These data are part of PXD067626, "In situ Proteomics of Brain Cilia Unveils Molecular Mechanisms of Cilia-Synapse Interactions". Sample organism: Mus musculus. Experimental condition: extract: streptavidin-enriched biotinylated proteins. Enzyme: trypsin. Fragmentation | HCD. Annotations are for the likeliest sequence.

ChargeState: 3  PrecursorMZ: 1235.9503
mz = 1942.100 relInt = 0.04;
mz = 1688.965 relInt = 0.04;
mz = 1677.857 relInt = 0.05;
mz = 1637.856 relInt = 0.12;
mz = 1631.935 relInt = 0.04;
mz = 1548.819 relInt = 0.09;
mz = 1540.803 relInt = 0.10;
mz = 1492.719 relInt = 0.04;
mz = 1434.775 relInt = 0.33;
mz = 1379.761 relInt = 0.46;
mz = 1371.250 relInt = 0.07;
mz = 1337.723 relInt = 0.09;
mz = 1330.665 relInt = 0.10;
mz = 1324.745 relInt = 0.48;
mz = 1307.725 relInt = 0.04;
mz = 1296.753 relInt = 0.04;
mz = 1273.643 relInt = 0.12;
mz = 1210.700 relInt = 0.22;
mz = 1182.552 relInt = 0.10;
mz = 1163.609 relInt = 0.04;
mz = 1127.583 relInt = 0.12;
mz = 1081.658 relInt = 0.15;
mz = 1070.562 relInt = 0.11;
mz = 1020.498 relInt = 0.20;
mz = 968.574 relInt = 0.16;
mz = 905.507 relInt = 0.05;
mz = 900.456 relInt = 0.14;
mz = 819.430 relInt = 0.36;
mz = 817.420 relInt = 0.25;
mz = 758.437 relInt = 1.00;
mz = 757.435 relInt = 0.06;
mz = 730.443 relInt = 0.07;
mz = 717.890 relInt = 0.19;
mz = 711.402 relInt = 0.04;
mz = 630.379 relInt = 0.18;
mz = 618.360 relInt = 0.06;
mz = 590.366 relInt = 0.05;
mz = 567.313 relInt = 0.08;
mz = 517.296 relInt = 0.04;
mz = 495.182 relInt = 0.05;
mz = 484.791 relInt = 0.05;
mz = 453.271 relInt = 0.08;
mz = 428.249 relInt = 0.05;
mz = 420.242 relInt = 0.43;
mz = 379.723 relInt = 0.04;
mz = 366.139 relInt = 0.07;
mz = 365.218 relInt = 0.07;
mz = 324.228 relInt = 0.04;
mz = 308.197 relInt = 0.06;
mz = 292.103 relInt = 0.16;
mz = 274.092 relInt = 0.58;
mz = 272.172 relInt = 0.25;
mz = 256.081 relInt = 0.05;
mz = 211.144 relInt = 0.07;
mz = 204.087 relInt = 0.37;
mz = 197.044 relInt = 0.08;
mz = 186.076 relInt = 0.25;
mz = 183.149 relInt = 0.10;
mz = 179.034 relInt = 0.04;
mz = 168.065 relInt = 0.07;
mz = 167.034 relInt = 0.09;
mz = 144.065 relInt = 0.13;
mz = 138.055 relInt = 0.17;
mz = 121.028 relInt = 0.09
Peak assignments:
138.055 → ox HexNAc fragment
144.065 → ox HexNAc fragment
168.065 → ox HexNAc-2H2O
183.149 → int(PL-CO)
186.076 → ox HexNAc-H2O
204.087 → ox HexNAc
211.144 → int(PL)
272.172 → y2
274.092 → ox NeuAc-H2O
292.103 → ox NeuAc
308.197 → int(PPL)
324.228 → int(PLL)
365.218 → int(PPLG)
366.139 → ox HexHexNAc
420.242 → b1
453.271 → int(PLLE)
517.296 → b2
567.313 → int(PLLEN)
630.379 → b3
717.890 → y14^2+
730.443 → a4
758.437 → b4
817.420 → y7
968.574 → b6
1070.562 → y10
1081.658 → b7
1127.583 → y11
1210.700 → b8
1296.753 → a9
1307.725 → b9-NH3
1324.745 → b9
1337.723 → y13
1379.761 → Y0^2+
1434.775 → y14
1548.819 → y15
1631.935 → b12
1677.857 → y16
1688.965 → b13
1942.100 → b16
Interpretation: [+304.2071]-DPLQPLLENPPLGPGVPT[+947.3230]AFEPR (prob. 0.90)
Mods: a TMTpro tag on the N-terminus and O-linked sugar of composition HexNAc1Hex1NeuAc2 on T18
Theoretical neutral mass: 3704.8256 Da
Mass error: +0.9 ppm
Explained intensity: 77%
Backbone bonds with an ion: 13 of 22
Source protein: Neurexin-2 (Nrxn2, E9Q7X7)
Residues: 1567-1589
Taxon: Mus musculus
Observed mass: 3704.829 Da